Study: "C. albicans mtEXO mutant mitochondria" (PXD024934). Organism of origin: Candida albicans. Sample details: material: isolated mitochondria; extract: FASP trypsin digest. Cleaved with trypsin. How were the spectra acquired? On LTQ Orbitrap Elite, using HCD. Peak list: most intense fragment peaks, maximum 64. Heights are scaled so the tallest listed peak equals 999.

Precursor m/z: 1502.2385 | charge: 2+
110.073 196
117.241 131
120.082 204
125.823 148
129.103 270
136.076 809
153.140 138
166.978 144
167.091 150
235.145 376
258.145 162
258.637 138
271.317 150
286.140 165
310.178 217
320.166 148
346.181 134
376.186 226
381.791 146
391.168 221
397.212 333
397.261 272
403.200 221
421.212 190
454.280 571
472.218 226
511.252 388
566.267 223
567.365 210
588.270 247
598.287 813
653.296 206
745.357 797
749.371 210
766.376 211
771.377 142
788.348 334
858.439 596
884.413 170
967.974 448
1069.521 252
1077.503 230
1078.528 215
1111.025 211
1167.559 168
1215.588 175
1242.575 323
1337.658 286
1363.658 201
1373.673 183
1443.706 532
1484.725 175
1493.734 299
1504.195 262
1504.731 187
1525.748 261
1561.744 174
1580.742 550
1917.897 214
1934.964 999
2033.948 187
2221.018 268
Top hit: YVGTYSIGLDPAWHGTENALLFSNSYK
Chance of being right: 0.90
PTMs: none | Molecular formula: C139H199N33O42 | Monoisotopic mass: 3002.4450 Da | Precursor mass error: +5.8 ppm | Explained intensity: 56% | Backbone bonds with an ion: 11 of 26 | Protein: V-type proton ATPase subunit a (VPH1, Q59R99) | Residues whose order the peaks leave open: Y1-G3, Y5-D10, P11-W13, G15-L20, Y26-K27
Peak labels:
* 110.073 = imm(H)
* 120.082 = imm(F)
* 129.103 = y1-H2O
* 136.076 = imm(Y)
* 235.145 = a2
* 258.145 = VGT internal
* 286.140 = GLD internal
* 310.178 = y2
* 320.166 = b3
* 397.212 = y3
* 403.200 = b4-H2O
* 421.212 = b4
* 511.252 = y4
* 566.267 = b5-H2O
* 598.287 = y5
* 653.296 = b6-H2O
* 745.357 = y6
* 766.376 = b7-H2O
* 858.439 = y7
* 967.974 = y17++
* 1069.521 = b10
* 1443.706 = y13
* 1493.734 = precursor-NH3++
* 1580.742 = y14
* 1917.897 = y17-NH3
* 1934.964 = y17